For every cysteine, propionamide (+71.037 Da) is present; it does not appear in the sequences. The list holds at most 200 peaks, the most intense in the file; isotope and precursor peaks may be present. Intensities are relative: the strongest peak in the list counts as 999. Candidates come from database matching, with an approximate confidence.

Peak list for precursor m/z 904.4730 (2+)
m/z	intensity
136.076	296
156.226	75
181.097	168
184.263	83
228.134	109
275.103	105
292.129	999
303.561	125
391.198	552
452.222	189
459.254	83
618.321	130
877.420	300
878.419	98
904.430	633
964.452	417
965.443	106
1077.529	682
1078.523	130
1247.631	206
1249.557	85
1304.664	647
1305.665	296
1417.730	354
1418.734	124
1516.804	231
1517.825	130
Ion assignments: [(452.22, "y3+"), (877.42, "y7+"), (964.45, "y8+"), (1077.53, "y9+"), (1247.63, "y11+"), (1304.66, "y12+"), (1417.73, "y13+"), (1516.80, "y14+"), (292.13, "b2+"), (391.20, "b3+"), (618.32, "b6+"), (275.10, "b2-NH3+"), (228.13, "int. QV"), (136.08, "imm. Y"), (878.42, "y7+ 13C"), (1305.67, "y12+ 13C"), (1418.73, "y13+ 13C")]
Ranking:
1. YQVIGGIISPVNDNYR: very strong
Modifications: none
Elemental formula: C81H126N22O25
Calculated mass: 1806.9264 Da
Mass error: +2.8 ppm
Bonds covered: 9 of 15
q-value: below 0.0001
Observed mass: 1806.931 Da
Stretches of unproven order: Y1-Q2, P10-D13, N14-R16

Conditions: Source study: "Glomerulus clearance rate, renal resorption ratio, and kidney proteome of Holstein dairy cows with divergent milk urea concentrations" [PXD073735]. The biological material was derived from Bos taurus. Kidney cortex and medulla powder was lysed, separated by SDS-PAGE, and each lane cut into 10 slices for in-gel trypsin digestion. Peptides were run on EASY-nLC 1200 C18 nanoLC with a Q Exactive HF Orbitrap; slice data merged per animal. The sample: strain: German Holstein; material: kidney cortex and medulla; medium: total mixed ration, 15% crude protein. The proteins were cleaved with trypsin. Tandem mass spectra were obtained on Q Exactive HF.